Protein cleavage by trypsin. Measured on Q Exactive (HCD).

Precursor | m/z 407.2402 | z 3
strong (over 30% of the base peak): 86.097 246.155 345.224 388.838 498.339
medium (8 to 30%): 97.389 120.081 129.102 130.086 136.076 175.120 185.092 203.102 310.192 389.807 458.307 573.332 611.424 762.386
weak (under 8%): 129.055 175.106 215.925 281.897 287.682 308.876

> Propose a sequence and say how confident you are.
LKEYLDLVAR
Confidence in the match: near certain

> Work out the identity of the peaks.
86.097	immonium L/I
136.076	immonium Y
175.120	y1
246.155	y2
345.224	y3
458.307	y4
573.332	y5

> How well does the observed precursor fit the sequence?
+1.3 ppm, based on a calculated m/z of 407.2397.

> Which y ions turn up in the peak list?
y1, y2, y3, y4 and y5.

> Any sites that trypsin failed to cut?
1 skipped, after K2.